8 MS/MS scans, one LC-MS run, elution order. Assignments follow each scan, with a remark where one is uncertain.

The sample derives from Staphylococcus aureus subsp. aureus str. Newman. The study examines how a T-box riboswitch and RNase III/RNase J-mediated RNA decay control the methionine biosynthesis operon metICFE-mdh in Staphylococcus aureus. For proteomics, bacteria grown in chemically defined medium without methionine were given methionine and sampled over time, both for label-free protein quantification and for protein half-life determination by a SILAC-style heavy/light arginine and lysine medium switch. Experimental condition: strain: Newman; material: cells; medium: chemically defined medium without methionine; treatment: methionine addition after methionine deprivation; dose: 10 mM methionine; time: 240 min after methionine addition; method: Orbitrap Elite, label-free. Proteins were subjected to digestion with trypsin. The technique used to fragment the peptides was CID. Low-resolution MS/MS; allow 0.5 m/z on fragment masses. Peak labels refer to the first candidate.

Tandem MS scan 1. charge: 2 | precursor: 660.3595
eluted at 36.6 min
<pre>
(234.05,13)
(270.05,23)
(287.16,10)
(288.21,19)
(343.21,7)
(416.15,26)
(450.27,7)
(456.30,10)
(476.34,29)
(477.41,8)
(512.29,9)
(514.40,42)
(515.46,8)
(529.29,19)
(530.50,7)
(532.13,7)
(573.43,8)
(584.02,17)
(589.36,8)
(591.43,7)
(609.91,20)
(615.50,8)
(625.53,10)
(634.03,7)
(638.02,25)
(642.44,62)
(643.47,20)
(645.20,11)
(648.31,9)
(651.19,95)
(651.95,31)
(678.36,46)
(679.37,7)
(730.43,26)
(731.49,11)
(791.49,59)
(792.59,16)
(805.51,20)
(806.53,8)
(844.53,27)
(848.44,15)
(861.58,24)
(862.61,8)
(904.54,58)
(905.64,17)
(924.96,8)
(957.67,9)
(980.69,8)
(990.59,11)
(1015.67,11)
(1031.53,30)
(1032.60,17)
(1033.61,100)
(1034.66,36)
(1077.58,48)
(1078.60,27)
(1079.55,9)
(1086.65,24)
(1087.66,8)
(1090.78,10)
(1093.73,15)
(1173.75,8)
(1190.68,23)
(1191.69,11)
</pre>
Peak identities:
ion	m/z
b2	287.16
b3	416.15
y4	476.34
y4 isotope	477.41
b4-NH3	512.29
b4	529.29
y5-H2O	573.43
y5	591.43
y10++	609.91
b5	642.44
b5 isotope	643.47
prec-H2O++	651.19
y6	678.36
y6 isotope	679.37
y7	791.49
y7 isotope	792.59
b7	844.53
y8	904.54
y8 isotope	905.64
b8	957.67
y9	1033.61
y9 isotope	1034.66
b9	1086.65
b9 isotope	1087.66
b10	1173.75
What it could be:
1. TK(cam)EIISDIESK 0.55
2. (cam)-TKEIISDIESK 0.20
3. anything else 0.25
Observed mass: 1318.704 Da

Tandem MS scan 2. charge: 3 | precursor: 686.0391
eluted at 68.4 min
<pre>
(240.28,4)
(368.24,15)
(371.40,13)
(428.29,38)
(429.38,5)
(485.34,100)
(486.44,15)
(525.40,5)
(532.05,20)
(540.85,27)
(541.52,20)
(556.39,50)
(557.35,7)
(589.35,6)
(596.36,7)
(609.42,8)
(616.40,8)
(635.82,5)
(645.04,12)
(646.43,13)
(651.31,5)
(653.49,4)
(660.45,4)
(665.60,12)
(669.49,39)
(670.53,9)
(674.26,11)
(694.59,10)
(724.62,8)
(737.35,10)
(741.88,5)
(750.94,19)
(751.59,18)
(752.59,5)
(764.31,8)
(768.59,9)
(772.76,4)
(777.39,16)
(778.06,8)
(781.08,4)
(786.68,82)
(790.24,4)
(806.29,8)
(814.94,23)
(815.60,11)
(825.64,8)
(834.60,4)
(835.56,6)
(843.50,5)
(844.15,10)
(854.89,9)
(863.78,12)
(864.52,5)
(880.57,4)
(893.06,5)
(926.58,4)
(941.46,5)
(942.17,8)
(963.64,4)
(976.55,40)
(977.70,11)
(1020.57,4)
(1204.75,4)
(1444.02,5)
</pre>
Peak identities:
ion	m/z
y3	371.40
y4	428.29
y4 isotope	429.38
y5	485.34
y5 isotope	486.44
y12-H2O++	532.05
y12++	540.85
y6	556.39
y6 isotope	557.35
b6	609.42
b13++	616.40
b14++	645.04
y15++	660.45
y7	669.49
y7 isotope	670.53
b15++	694.59
y16++	724.62
b7	737.35
b16++	750.94
y8	768.59
b17-H2O++	777.39
y17-H2O++	781.08
b17++	786.68
y17++	790.24
b18++	814.94
y9	825.64
b19++	843.50
y18++	863.78
y10	926.58
b21++	941.46
b10	976.55
b10 isotope	977.70
y14-H2O	1204.75
What it could be:
1. SGSVFMKPAAPGTGVIAGGPVR 0.99
Modified residues: none; Observed mass: 2055.095 Da

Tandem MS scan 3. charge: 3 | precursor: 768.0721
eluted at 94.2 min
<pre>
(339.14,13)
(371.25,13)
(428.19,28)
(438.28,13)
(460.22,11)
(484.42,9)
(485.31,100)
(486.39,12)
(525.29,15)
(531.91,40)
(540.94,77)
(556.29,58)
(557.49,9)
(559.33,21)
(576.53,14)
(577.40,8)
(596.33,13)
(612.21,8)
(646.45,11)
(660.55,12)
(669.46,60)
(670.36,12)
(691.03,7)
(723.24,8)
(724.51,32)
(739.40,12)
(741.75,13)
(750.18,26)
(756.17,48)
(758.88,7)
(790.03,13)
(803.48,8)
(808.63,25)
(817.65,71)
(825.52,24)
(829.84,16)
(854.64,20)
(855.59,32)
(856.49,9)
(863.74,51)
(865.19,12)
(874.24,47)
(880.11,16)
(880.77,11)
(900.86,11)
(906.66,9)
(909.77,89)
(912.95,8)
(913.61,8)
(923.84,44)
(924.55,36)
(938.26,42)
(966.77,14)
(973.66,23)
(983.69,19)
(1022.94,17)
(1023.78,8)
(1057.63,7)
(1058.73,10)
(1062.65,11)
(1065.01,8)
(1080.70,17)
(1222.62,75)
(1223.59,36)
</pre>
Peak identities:
ion	m/z
y3	371.25
y4	428.19
b5-H2O	460.22
y5	485.31
y5 isotope	486.39
y12++ or b10++	540.94
y6	556.29
b6-H2O	559.33
y13++ or b11++	576.53
y15++ or b13++	660.55
y7	669.46
y7 isotope	670.36
y16++ or b7	724.51
b15++	739.40
b16-H2O++	758.88
y17++	790.03
b17-H2O++ or y9-NH3	808.63
b17++	817.65
y9	825.52
y18-H2O++	854.64
b8	855.59
b8 isotope	856.49
y18++	863.74
b18-H2O++	865.19
b18++	874.24
b19++	909.77
y19++	912.95
b20++	938.26
b21++	966.77
y11	983.69
b10-H2O or y12-H2O	1062.65
b23++	1065.01
y12 or b10	1080.70
y14 or b12	1222.62
What it could be:
1. (+26)-YGSGSVFMKPAAPGTGVIAGGPVR 0.80
2. anything else 0.20
Observed mass: 2301.194 Da

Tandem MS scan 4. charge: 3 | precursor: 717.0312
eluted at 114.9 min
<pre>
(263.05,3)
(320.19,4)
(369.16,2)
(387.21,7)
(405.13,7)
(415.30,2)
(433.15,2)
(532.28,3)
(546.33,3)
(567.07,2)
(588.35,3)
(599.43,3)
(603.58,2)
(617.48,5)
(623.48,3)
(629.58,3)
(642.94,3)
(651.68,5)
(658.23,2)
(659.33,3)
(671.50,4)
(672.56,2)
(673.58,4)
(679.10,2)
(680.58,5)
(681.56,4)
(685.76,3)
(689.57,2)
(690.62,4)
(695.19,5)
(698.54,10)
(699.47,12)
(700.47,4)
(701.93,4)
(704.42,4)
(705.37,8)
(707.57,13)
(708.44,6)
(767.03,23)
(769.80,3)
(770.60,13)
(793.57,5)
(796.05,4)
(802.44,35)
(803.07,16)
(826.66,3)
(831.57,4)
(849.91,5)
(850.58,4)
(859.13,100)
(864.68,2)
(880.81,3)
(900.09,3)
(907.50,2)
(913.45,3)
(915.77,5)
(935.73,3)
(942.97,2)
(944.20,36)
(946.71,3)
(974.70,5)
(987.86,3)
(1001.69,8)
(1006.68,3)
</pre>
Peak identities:
ion	m/z
b2	263.05
b3	320.19
b4	433.15
b5	546.33
b6	617.48
y6	704.42
y13-H2O++	707.57
y14++	767.03
y15++	802.44
y16++	859.13
y18++	944.20
What it could be:
1. FN(deam)GILATEGAEVLEAKDWGK 0.98
Modified residues: deamidation on N2; Observed mass: 2148.072 Da

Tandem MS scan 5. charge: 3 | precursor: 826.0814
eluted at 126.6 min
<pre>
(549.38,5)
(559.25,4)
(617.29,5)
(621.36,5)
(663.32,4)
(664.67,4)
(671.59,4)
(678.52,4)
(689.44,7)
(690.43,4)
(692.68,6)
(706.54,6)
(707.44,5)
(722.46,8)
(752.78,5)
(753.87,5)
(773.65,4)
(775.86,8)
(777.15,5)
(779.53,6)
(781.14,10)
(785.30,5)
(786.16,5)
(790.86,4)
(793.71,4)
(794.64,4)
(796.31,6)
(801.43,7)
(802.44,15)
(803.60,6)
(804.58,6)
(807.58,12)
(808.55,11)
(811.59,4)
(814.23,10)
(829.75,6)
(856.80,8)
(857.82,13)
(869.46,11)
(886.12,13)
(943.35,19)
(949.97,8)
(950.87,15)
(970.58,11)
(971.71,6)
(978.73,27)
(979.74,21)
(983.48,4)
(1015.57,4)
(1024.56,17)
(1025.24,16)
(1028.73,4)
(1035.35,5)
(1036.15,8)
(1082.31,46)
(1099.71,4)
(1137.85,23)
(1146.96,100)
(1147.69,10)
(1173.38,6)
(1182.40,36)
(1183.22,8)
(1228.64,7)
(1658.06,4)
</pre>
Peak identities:
ion	m/z
y5	621.36
b6	706.54
y6	722.46
y12++	781.14
b7-H2O	801.43
b7-NH3	802.44
b7-NH3 isotope	803.60
y13++	829.75
y7	869.46
y14++	886.12
y15++	943.35
y8	970.58
y8 isotope	971.71
y16++	1024.56
y17++	1082.31
y9	1099.71
y18-H2O++	1137.85
y18++	1146.96
y19++	1182.40
y10	1228.64
y13	1658.06
What it could be:
1. IAEDYNIPFK(cam)EETFTVDFLK 0.65
2. IAEDYNIPFKE(cam)ETFTVDFLK 0.05
3. anything else 0.30
Observed mass: 2475.222 Da

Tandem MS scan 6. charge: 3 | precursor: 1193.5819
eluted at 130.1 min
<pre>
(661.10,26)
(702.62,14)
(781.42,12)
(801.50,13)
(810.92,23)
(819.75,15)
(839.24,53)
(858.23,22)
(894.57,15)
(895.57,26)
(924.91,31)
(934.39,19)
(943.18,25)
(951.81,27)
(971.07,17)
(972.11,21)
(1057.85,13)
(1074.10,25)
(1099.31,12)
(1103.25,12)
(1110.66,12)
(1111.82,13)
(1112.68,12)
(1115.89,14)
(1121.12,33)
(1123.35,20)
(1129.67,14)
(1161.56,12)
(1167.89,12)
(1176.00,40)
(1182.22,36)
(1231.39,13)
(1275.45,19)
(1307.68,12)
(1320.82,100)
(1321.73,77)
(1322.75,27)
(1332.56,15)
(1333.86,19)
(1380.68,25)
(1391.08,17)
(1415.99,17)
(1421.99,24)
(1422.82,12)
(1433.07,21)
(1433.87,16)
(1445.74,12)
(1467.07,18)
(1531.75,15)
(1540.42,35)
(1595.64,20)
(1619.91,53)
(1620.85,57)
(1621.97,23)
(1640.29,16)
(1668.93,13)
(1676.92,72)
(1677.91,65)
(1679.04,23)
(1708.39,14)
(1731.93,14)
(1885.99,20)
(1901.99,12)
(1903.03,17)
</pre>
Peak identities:
ion	m/z
b8-H2O	801.50
y7	895.57
y17++	924.91
b18++	951.81
b19-H2O++	971.07
y20++	1074.10
b22++	1129.67
y11	1321.73
y11 isotope	1322.75
b26-H2O++ or b12	1333.86
y25++	1380.68
y12	1422.82
y27++	1467.07
y28++	1540.42
y14	1620.85
y14 isotope	1621.97
y15	1677.91
y15 isotope	1679.04
b16	1731.93
b18	1901.99
b18 isotope	1903.03
What it could be:
1. QTAAQFGDFHVMVNNAGLGPTTPIDTITEEQ(deam)FK 0.20
2. QTAAQFGDFHVMVNN(deam)AGLGPTTPIDTITEEQFK 0.15
3. QTAAQFGDFHVMVN(deam)NAGLGPTTPIDTITEEQFK 0.10
4. QTAAQFGDFHVMVNNAGLGPTTPIDTITEEQFK selected as M+1 0.05
5. anything else 0.50
Observed mass: 3577.724 Da

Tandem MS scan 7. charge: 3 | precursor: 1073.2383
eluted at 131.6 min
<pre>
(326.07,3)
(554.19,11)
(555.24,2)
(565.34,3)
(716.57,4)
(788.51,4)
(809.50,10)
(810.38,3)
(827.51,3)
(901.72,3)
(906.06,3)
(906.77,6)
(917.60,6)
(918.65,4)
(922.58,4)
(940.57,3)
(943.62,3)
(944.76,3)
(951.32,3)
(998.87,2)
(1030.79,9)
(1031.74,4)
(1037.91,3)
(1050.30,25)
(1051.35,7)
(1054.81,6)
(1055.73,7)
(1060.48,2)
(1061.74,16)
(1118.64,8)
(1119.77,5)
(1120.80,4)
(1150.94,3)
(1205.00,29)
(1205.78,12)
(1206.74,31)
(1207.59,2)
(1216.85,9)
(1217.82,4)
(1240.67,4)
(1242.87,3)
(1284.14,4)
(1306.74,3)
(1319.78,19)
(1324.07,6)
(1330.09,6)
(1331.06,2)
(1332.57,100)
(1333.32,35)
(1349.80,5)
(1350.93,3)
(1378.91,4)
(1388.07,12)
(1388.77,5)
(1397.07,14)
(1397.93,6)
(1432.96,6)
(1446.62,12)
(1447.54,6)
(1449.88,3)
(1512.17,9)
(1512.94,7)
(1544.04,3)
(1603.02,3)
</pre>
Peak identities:
ion	m/z
b5	554.19
b5 isotope	555.24
y7	716.57
b8	809.50
b8 isotope	810.38
y9	917.60
y9 isotope	918.65
b18++	944.76
y10	1030.79
y10 isotope	1031.74
y19++	1050.30
b11	1118.64
b11 isotope	1119.77
b21++	1150.94
y22++	1205.00
y11	1216.85
y11 isotope	1217.82
y25++	1332.57
y26-H2O++	1388.07
y26++	1397.07
y27++	1446.62
y28++	1512.17
y14	1544.04
What it could be:
1. GHMVEPSAPLVPIDDDTLLWINSGVATLKK selected as M+1 0.80
2. GHMVEPSAPLVPIDDDTLLWIN(deam)SGVATLKK 0.15
Observed mass: 3216.693 Da (M+1 peak)

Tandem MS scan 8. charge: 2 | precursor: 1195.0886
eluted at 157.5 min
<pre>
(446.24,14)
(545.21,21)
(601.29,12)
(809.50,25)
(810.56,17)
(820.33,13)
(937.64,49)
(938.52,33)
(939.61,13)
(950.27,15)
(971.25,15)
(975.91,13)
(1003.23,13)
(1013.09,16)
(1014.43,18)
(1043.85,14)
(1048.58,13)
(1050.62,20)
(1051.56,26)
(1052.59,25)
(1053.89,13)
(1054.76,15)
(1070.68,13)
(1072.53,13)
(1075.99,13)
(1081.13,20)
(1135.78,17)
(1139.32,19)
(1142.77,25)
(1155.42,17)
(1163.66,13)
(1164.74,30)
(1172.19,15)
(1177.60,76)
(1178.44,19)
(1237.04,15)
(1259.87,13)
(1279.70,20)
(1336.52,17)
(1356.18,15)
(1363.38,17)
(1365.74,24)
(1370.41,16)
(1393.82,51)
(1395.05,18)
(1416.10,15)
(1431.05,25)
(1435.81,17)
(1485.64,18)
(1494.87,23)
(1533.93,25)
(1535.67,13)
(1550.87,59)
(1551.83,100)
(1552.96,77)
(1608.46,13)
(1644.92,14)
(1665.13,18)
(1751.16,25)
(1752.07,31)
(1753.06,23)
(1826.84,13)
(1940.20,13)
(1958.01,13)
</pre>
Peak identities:
ion	m/z
y5	545.21
y7	809.50
b7-H2O	820.33
y17++	950.27
y9	1051.56
y19++	1081.13
y10	1164.74
y11	1279.70
y12	1393.82
y13	1494.87
y14	1551.83
y14 isotope	1552.96
y15	1665.13
y16	1752.07
y16 isotope	1753.06
b16-H2O	1826.84
b17	1958.01
What it could be:
1. EVDFFSIGTNDLIQ(deam)YTLAADR 0.55
2. EVDFFSIGTN(deam)DLIQYTLAADR 0.35
Observed mass: 2388.163 Da